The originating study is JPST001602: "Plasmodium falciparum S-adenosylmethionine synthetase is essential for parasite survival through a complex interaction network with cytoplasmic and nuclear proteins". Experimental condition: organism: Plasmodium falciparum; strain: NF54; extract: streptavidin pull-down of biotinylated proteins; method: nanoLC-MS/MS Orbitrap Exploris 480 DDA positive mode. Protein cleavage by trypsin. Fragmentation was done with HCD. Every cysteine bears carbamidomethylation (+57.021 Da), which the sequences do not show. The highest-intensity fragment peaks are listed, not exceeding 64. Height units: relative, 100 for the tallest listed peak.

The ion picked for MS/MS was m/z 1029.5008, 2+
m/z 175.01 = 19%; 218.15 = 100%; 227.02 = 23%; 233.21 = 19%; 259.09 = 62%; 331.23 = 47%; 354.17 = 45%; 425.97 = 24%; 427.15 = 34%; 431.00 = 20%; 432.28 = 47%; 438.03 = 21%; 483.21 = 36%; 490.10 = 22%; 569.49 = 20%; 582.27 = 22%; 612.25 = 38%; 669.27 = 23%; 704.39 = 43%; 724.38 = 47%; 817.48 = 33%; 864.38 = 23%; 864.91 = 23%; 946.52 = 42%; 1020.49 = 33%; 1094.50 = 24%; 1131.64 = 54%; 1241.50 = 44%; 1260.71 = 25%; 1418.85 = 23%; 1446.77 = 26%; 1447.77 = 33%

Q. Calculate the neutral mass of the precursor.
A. Neutral mass: 2056.987 Da; formula: (m/z − 1.00728) × 2.

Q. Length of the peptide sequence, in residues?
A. It has 19 residues.

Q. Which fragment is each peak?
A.
y2	218.15
int EE	259.09
y3	331.23
b3	354.17
y4	432.28
b4	483.21
b5	612.25
b6	669.27
y7	704.39
y8	817.48
b16^2	864.38
y9	946.52
precursor-H2O^2	1020.49
y11	1131.64
b11	1241.50

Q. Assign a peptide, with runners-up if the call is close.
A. (-17.03)-QIEEEGEEGKELGSQTIAK
How sure: 0.99

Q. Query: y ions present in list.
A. y2, y3, y4, y7, y8, y9 and y11.